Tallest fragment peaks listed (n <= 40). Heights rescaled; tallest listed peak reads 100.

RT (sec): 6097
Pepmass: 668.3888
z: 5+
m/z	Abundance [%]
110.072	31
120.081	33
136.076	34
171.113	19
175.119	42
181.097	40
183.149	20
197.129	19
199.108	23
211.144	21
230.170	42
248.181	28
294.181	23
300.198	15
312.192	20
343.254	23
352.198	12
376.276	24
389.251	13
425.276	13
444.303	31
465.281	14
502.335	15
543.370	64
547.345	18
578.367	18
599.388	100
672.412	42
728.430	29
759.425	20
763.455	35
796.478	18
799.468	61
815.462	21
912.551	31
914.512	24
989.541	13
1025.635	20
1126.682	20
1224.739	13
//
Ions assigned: y1 +R at 175.119; y3 +LT at 389.251; y4 +L at 502.335; y5 +P at 599.388; y5^2+ at 300.198; y6 +E at 728.430; y7 +A at 799.468; y8 +L at 912.551; y9 +L at 1025.635; b1 +[+229.1629]-L at 343.254; b2 +T at 444.303; b3 +V at 543.370; b4 +E at 672.412; b6 +QN at 914.512; PT-CO internal at 171.113; PT-H2O internal at 181.097; IP-CO internal at 183.149; PT internal at 199.108; IP internal at 211.144; LPT-H2O internal at 294.181; LPT internal at 312.192; LTH internal at 352.198; LPTL internal at 425.276; ILTH internal at 465.281; imm H at 110.072; cleaved tag at 230.170
Candidate peptides:
  [+229.1629]-LTVEQNVILTHIPDAQLPTLLAEPLLTR (near certain, 99%)
PTMs: a TMT 6/10/11-plex tag on the N-terminus
Formula: C149[13C]4H258N37[15N]O44
Calculated monoisotopic mass: 3336.9224 Da
Explained intensity: 72%
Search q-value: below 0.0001
Protein: Ferredoxin--nitrite reductase (nirA, P39661)
Precursor neutral mass: 3336.908 Da
Stretches of unproven order: Q5-N6, V7-T19, L26-T27

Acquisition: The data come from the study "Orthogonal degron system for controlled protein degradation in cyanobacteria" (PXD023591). The sample under study is from Synechococcus elongatus PCC 7942 = FACHB-805. Experimental condition: strain: PCC 7942; method: TMT labelling, nanoLC-MS/MS Q Exactive HF-X, HCD DDA; mixed conditions: uninduced, 2 h induced, 4 h induced degron system (3 replicates each). Protease: trypsin.